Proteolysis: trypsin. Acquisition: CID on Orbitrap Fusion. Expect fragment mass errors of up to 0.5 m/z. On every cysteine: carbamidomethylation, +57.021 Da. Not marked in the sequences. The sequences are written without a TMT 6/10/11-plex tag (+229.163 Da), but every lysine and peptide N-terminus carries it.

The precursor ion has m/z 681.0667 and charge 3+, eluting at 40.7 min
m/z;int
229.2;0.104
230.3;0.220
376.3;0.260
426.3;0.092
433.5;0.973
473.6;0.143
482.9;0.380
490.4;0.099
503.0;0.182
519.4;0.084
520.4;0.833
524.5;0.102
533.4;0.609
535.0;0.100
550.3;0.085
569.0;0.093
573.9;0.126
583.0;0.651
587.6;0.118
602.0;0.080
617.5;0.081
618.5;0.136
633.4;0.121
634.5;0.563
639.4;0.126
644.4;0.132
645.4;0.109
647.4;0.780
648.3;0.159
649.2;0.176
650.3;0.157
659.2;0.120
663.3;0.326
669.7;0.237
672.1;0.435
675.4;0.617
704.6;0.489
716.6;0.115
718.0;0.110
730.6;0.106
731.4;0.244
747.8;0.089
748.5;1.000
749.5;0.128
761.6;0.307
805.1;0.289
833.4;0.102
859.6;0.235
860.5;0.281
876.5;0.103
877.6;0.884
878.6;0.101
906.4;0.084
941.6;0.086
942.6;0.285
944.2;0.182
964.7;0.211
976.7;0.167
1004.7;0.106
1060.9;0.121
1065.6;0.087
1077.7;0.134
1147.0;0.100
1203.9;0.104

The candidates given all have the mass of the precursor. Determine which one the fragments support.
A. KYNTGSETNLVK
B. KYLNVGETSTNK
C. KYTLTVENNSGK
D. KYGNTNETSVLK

Candidate C: KYTLTVENNSGK.

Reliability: high
Annotated peaks: [(376.3, "y1"), (426.3, "b3^2+"), (433.5, "y2"), (482.9, "b4^2+"), (520.4, "y3"), (533.4, "b5^2+"), (573.9, "b6-18^2+"), (583.0, "b6^2+"), (587.6, "b1"), (634.5, "y4"), (647.4, "b7^2+"), (675.4, "p-18^3+"), (704.6, "b8^2+"), (731.4, "y5-17"), (748.5, "y5"), (749.5, "y5 iso1"), (761.6, "b9^2+"), (805.1, "b10^2+"), (859.6, "y6-18"), (860.5, "y6-17"), (877.6, "y6"), (878.6, "y6 iso1"), (964.7, "b4"), (976.7, "y7"), (1065.6, "b5"), (1077.7, "y8")]